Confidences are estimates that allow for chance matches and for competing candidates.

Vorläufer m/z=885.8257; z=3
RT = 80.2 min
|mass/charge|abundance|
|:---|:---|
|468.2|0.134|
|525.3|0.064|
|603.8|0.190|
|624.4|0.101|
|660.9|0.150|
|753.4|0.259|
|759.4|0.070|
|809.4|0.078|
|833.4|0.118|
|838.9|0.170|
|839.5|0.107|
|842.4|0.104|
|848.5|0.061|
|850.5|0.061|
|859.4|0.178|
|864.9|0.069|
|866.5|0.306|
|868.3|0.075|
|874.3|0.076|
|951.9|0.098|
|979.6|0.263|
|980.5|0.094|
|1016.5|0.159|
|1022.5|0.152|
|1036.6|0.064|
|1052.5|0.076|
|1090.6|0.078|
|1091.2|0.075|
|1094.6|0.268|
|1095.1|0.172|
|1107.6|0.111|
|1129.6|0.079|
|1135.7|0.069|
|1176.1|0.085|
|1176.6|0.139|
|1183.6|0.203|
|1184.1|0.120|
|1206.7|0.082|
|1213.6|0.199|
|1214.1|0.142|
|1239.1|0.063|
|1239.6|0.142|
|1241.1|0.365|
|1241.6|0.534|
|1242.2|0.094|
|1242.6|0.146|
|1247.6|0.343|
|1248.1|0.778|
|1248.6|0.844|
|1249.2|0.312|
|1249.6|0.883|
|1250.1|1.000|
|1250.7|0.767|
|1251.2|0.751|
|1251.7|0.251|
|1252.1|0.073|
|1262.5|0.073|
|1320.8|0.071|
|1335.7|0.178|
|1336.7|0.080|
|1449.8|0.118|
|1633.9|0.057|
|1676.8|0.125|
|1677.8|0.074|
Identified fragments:
y6	1022.5
y7	1135.7
y8	1206.7
y8++	603.8
y9	1335.7
y13	1676.8
y13++	838.9
y15++	951.9
y16++	1016.5
y18++	1094.6
b1	468.2
b2	525.3
b3	624.4
b4	753.4
b5	866.5
b6	979.6
b7	1036.6
b8	1107.6
b10	1320.8
b10++	660.9
b11	1449.8
b13	1633.9
b17++	1183.6
b18++	1241.6
b5-H2O	848.5
b6 isotope	980.5
y9 isotope	1336.7
y13 isotope	1677.8
Top hit: [+304.2071]-YGVELIGANVEAINK[+304.2071]GEDR
Posterior probability: 99%
Alternative assignments: none
Formula: C104[13C]14H193N27[15N]4O37; Theoretical neutral mass: 2654.4525 Da; Explained intensity: 32%; Bond coverage: 14 of 18; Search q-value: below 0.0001; Observed mass: 2654.455 Da

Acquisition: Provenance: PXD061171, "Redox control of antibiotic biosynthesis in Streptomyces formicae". Species of origin: Streptomyces formicae. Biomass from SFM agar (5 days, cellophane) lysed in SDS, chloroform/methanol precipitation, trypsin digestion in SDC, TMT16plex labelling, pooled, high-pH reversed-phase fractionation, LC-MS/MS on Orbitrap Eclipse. Recorded for this sample: material: whole-cell biomass; medium: SFM agar; time: 5 days growth. Peptides were produced with trypsin as the protease. Instrument: Orbitrap Eclipse, CID. Low-resolution MS/MS; allow 0.5 m/z on fragment masses.